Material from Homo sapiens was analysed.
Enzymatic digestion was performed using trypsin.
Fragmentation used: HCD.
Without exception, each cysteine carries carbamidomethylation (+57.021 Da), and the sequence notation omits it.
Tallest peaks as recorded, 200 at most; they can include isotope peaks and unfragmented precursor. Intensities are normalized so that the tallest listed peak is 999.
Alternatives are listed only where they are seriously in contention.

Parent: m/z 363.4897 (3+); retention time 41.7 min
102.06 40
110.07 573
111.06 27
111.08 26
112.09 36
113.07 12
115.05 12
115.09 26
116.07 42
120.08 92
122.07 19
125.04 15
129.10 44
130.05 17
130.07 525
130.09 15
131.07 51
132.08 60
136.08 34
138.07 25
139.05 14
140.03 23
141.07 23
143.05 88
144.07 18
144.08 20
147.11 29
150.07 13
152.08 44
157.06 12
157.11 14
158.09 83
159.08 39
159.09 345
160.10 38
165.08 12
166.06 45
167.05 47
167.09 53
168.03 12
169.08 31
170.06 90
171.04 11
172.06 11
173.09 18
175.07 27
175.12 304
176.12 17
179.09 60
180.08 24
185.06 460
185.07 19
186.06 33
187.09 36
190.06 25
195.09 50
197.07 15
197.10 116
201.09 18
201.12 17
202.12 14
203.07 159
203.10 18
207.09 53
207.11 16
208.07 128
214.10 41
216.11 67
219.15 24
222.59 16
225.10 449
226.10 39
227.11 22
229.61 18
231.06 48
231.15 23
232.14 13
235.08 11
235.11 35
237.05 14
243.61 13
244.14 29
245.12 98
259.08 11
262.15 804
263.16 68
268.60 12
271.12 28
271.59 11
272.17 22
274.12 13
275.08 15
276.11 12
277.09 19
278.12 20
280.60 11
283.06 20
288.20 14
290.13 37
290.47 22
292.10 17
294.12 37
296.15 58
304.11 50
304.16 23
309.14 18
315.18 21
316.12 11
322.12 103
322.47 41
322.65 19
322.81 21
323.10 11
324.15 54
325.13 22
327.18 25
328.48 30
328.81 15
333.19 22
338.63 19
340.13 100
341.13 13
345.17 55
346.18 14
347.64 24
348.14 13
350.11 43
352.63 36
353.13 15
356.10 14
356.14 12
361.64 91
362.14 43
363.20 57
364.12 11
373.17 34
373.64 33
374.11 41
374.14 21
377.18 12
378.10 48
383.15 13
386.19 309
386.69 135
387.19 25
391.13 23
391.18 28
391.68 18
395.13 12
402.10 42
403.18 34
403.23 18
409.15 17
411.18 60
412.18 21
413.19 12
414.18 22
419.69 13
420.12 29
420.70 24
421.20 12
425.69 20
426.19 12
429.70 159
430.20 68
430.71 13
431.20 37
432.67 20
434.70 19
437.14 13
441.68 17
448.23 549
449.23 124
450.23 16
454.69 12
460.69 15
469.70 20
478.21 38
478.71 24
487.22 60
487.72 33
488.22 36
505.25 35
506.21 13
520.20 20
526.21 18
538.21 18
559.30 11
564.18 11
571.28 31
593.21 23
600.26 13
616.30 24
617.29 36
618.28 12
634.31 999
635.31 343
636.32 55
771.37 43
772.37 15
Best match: DDSHWWSR
P(correct): 0.99
Not ruled out: n/a
Modified residues: none; Theoretical neutral mass: 1087.4472 Da; Backbone bonds with an ion: 7 of 7; Source protein: Mitochondrial inner membrane m-AAA protease component AFG3L2 (AFG3L2, Q9Y4W6); Location: 123-130; Species: Homo sapiens; Measured neutral mass: 1087.447 Da
Peak labels:
175.12 y1
262.15 y2
448.23 y3
634.31 y4
771.37 y5
386.19 y5++
429.70 y6++
487.22 y7++
231.06 b2
157.11 y1-H2O
158.09 y1-NH3
244.14 y2-H2O
245.12 y2-NH3
216.11 y3-NH3++
616.30 y4-H2O
617.29 y4-NH3
309.14 y4-NH3++
377.18 y5-H2O++
420.70 y6-H2O++
478.21 y7-H2O++
437.14 b4-H2O
203.07 a2
197.10 internal SH-CO
207.09 internal SH-H2O
225.10 internal SH
274.12 internal WS
296.15 internal HW-CO
322.12 internal DSH-H2O
324.15 internal HW
340.13 internal DSH
345.17 internal WW-CO
373.17 internal WW
411.18 internal SHW
526.21 internal DSHW
110.07 imm H
112.09 imm R-NH3
159.09 imm W
111.08 imm H 13C
160.10 imm W 13C
176.12 y1 13C
226.10 internal SH 13C
263.16 y2 13C
341.13 internal DSH 13C
346.18 internal WW-CO 13C
386.69 y5++ 13C
387.19 y5++ 13C2
412.18 internal SHW 13C
421.20 y6-H2O++ 13C
430.20 y6++ 13C
430.71 y6++ 13C2
449.23 y3 13C
450.23 y3 13C2
478.71 y7-H2O++ 13C
487.72 y7++ 13C
488.22 y7++ 13C2
618.28 y4-NH3 13C
635.31 y4 13C
636.32 y4 13C2
772.37 y5 13C